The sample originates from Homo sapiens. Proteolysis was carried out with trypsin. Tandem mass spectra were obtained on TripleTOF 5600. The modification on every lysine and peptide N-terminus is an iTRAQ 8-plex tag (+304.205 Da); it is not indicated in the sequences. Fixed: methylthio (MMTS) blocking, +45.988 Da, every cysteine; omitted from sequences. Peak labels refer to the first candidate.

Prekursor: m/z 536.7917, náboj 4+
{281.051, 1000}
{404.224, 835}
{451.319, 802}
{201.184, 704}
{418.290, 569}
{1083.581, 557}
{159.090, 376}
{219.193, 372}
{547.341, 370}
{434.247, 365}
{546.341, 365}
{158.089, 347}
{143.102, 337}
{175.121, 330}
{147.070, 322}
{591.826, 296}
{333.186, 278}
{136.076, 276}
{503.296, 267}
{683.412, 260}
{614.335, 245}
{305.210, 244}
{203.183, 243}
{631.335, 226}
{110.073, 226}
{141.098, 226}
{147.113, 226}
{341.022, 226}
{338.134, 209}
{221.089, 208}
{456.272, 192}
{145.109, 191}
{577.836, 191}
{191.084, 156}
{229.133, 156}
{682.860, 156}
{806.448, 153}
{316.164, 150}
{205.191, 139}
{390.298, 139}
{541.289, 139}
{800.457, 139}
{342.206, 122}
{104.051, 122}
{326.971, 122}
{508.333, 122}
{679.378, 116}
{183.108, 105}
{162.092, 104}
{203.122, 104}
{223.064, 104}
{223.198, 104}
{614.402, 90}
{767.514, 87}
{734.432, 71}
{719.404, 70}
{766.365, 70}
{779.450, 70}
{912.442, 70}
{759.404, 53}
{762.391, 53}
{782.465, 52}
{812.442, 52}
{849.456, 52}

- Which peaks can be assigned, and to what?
  175.121 y1, 333.186 y3, 404.224 y4, 503.296 y5, 762.391 y7, 418.290 b1, 683.412 b3, 342.206 b3(2+), 456.272 b5(2+), 1083.581 b7, 591.826 b8(2+), 229.133 y2-NH3, 316.164 y3-NH3, 614.335 y6-NH3, 812.442 b12-H2O(2+), 390.298 a1, 104.051 imm M, 110.073 imm H, 305.210 cleaved tag

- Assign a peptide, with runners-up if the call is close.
  LQHVEDGVLSMQVASAR
Conf.: near certain, 99%

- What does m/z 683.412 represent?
  The m/z 683.412 peak is b3, meaning the first 3 residues (LQH), charge 1+.

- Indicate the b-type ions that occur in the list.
  b1, b3, b5, b7 and b8.

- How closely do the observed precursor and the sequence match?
  The calculated m/z is 536.7913, so the error is +0.7 ppm.

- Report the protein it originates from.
  Cytoskeleton-associated protein 4 (CKAP4, Q07065), residues 413 to 429.